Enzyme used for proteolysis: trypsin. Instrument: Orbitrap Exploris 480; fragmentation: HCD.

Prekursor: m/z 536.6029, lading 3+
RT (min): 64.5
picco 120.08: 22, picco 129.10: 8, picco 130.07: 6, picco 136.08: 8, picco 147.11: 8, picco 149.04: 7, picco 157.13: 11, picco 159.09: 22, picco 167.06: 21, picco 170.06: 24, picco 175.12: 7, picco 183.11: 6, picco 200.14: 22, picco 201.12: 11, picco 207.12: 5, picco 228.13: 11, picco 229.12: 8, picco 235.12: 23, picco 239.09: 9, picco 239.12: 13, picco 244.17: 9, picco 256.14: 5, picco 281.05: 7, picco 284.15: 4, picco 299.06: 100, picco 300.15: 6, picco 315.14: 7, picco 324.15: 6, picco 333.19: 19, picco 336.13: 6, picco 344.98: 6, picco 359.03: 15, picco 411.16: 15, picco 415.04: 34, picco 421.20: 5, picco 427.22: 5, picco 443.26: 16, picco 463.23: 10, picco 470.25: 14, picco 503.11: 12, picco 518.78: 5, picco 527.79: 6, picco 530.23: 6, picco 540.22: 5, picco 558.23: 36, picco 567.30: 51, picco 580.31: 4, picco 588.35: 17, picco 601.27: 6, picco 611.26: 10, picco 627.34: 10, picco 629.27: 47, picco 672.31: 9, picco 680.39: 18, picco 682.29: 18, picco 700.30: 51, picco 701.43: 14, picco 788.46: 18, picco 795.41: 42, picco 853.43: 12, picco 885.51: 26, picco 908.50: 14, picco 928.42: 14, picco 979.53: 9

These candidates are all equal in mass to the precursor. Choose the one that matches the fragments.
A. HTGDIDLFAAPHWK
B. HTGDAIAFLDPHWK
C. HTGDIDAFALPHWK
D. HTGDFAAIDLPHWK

The answer is HTGDFAAIDLPHWK, option D. Compare the matched b and y ions: 7 for A, 8 for B, 9 for C and 16 for D.

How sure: firm
Assignments:
ion	m/z
Imm-F	120.08
y1-H2O	129.10
y1	147.11
Imm-W	159.09
int ID-CO	201.12
int PH-CO	207.12
int ID	229.12
int PH	235.12
b2	239.12
y4^2	284.15
int AID	300.15
b6^2	315.14
int HW	324.15
y2	333.19
b4	411.16
int PHW	421.20
int DLPH	463.23
y3	470.25
a5	530.23
b5-H2O	540.22
b5	558.23
y4	567.30
a6	601.27
b6-H2O	611.26
b6	629.27
a7	672.31
y5	680.39
b7-H2O	682.29
b7	700.30
y6	795.41
y7	908.50
b9	928.42
y8	979.53